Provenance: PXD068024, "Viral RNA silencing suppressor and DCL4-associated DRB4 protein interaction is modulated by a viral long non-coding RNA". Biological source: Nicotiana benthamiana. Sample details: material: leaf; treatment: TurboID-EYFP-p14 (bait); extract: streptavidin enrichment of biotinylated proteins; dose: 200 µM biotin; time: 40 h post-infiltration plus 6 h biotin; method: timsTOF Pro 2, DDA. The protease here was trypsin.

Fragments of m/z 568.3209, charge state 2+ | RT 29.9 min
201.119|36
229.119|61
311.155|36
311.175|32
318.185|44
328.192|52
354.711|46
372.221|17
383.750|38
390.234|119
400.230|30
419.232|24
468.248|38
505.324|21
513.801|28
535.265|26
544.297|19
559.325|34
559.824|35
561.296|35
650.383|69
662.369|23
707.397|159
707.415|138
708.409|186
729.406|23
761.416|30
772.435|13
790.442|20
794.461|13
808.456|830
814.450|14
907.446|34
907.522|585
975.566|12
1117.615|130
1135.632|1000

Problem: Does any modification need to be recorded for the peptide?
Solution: No, none.

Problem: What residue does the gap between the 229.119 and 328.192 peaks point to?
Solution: The distance between the peaks is 99.073, which fits the residue mass of valine (V), 99.068.

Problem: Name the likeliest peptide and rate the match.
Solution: DLVTGFLKDK
Confidence in the match: near certain, 99%

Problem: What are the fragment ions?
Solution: y3+ 390.234, y5+ 650.383, y6+ 707.415, y7+ 808.456, y8+ 907.522, b2+ 229.119, b3+ 328.192, y3-H2O+ 372.221, y7-H2O+ 790.442, b5-H2O+ 468.248, prec-H2O++ 559.325, prec+ 1135.632, internal TGFL 419.232, prec-H2O++ isotope 559.824

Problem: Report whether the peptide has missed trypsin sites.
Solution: 1, after K8.